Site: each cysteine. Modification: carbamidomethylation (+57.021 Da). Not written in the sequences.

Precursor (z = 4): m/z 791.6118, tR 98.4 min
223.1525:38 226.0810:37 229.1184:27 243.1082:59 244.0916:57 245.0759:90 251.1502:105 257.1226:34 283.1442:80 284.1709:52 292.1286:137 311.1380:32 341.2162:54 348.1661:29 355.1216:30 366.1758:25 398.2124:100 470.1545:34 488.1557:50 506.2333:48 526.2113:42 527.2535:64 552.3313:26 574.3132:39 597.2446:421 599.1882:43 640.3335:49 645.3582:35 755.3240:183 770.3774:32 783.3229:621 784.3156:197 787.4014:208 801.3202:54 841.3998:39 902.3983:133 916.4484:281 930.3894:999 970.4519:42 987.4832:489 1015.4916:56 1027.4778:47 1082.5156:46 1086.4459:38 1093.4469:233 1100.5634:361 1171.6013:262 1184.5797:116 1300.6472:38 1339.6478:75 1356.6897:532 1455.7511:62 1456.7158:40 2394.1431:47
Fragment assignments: y2+ (284.17), y3+ (398.21), y4+ (527.25), y5+ (640.33), y6+ (787.40), y7+ (916.45), y8+ (987.48), y9+ (1100.56), y10+ (1171.60), y12+ (1356.69), y13+ (1455.75), b2+ (251.15), b3+ (366.18), b4+ (526.21), b5+ (597.24), b6+ (783.32), b7+ (930.39), b8+ (1093.45), y6-NH3+ (770.38), y8-NH3+ (970.45), y12-NH3+ (1339.65), y15-H2O++ (841.40), y18-NH3++ (1027.48), b3-H2O+ (348.17), a2+ (223.15), a6+ (755.32), a7+ (902.40), NE-H2O internal (226.08), LD internal (229.12), QN internal (243.11), NE internal (244.09), ED internal (245.08), GQA internal (257.12), FY-CO internal (283.14), YQ internal (292.13), FY internal (311.14)
Top candidate: HLDCAWFYQNEDEVGQALAEFLENHK
P(correct): 99%
Runners-up: nothing close
Modified residues: only the fixed ones | Molecular formula: C141H199N37O45S | Explained intensity: 86% | Bond coverage: 18 of 25 | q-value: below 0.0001 | From protein: NADP-dependent oxidoreductase domain-containing protein (SMACR_05610, A0A8S8ZPD0) | Residues: 50-75 | Protein's organism: Sordaria macrospora | Neutral mass: 3162.418 Da | Stretches of unproven order: H1-L2, Q9-E13, G15-Q16, H25-K26

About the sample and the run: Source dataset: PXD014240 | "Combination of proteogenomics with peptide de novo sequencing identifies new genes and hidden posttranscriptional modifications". Sample species: Sordaria macrospora. Sample conditions: strain: R19027 (wild type); genotype: wild type; genome: PRJNA391581; material: mycelium; time: 7 days; medium: BMM liquid medium; method: trypsin digestion, pH 8. The digesting enzyme was trypsin.